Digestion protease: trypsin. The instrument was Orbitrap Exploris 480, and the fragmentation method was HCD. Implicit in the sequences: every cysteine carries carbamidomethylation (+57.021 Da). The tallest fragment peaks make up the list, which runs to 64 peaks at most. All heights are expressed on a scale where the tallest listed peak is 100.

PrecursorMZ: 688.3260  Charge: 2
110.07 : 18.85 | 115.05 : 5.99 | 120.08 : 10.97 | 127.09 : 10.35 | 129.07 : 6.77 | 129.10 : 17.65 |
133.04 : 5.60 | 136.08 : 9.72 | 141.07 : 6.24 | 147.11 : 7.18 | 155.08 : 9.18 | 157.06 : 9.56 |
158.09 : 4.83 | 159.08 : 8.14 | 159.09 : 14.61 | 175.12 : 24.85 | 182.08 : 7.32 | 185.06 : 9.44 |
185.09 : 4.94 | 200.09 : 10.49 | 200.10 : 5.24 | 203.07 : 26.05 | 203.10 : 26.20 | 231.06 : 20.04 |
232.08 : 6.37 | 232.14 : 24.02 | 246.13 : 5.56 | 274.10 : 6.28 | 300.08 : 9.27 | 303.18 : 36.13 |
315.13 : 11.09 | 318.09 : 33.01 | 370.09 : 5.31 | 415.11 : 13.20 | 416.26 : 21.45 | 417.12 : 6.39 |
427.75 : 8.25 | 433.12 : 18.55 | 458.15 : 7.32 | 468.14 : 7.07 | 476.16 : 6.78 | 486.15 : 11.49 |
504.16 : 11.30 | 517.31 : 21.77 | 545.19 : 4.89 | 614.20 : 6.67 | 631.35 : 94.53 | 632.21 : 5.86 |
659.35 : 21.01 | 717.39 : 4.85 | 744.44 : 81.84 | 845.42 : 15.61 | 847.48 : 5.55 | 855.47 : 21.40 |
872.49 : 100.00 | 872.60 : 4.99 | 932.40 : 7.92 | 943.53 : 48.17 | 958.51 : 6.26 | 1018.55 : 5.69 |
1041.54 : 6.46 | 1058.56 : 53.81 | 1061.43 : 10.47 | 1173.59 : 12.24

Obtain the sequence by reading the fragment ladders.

The uncharged mass of the precursor at m/z 688.3260 (2+) is 1374.637 Da.

y fragments, read from the C-terminus, starting with one water and one proton (19.018):
y1 175.12: +156.10 = R
y2 232.14: +57.02 = G
y3 303.18: +71.04 = A
y4 416.26: +113.08 = L/I
y5 517.31: +101.05 = T
y6 631.35: +114.04 = N
y7 744.44: +113.09 = L/I
y8 872.49: +128.05 = Q
y9 943.53: +71.04 = A
y10 1058.56: +115.03 = tentatively D
y11 1173.59: +115.03 = D
From the end of the y ladder to the whole peptide (MH+): 202.05 = a gap consistent with D + S

Beginning at a proton (1.007), read the b ions from the N-terminus:
b2 203.07: +202.06 = a gap consistent with A + M, or D + S
b3 318.09: +115.02 = D
b4 433.12: +115.03 = tentatively D
b5 504.16: +71.04 = A
b6 632.21: +128.05 = Q

From these steps alone: (202.06 Da)D(115.03 Da)AQLNTLAGR. Mass does not tell L from I, so L stands for either.

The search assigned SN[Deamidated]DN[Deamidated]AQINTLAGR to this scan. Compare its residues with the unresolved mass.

The gap of 202.06 is SN[Deamidated], calculated 202.059.
The gap of 115.03 is N[Deamidated], calculated 115.027.
Peptide mass: 1374.638 Da (calculated).

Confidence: very likely, 95%
Explained peaks:
mz,ion
175.12,y_1 +R
232.14,y_2 +G
303.18,y_3 +A
416.26,y_4 +L
517.31,y_5 +T
631.35,y_6 +N
744.44,y_7 +I
872.49,y_8 +Q
943.53,y_9 +A
1058.56,y_10 +N[Deamidated]
1173.59,y_11 +D
203.07,b_2 +SN[Deamidated]
318.09,b_3 +D
433.12,b_4 +N[Deamidated]
504.16,b_5 +A
632.21,b_6 +Q
158.09,y_1-NH3
855.47,y_8-NH3
427.75,y_8-H2O 2+
1041.54,y_10-NH3
185.06,b_2-H2O
300.08,b_3-H2O
415.11,b_4-H2O
486.15,b_5-H2O
614.20,b_6-H2O
476.16,a_5
129.07,int(AG)
200.10,int(AQ)
231.06,int(N[Deamidated]D)
315.13,int(N[Deamidated]AQ)
417.12,int(N[Deamidated]DN[Deamidated]A)